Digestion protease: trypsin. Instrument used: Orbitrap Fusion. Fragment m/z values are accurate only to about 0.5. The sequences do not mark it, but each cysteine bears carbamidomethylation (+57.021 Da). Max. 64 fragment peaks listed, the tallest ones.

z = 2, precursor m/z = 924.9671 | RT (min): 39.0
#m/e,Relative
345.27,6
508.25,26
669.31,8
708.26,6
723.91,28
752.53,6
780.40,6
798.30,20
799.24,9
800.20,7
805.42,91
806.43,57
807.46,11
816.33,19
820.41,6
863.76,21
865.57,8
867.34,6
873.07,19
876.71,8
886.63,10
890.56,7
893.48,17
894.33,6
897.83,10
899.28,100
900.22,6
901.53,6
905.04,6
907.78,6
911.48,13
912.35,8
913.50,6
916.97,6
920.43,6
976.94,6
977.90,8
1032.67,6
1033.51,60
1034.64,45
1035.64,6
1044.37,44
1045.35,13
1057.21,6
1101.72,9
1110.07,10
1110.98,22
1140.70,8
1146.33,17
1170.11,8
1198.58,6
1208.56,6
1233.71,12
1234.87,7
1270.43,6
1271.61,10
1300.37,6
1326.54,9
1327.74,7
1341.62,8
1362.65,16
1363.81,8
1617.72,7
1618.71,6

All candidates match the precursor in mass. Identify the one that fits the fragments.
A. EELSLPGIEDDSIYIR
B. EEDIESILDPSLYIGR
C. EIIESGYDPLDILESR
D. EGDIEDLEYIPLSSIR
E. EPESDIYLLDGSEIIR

Selected: B, EEDIESILDPSLYIGR. The counts of b and y ions that match are 2 for A, 13 for B, 2 for C, 1 for D and 1 for E.

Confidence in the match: very high, 99%
Matched peaks:
  805.42 y7+
  1033.51 y9+
  806.43 y7+ isotope
  1034.64 y9+ isotope
  1044.37 b9+
  508.25 y4+
  798.30 b7-H2O+
  816.33 b7+
  1362.65 y12+
  911.48 b8-H2O+
  1045.35 b9+ isotope
  1233.71 y11+
  799.24 b7-H2O+ isotope
  912.35 b8-H2O+ isotope
  1341.62 b12+
  1363.81 y12+ isotope
  1234.87 y11+ isotope
  1617.72 b14+
  1618.71 b14+ isotope
  708.26 y6+
  345.27 y3+
  920.43 y8+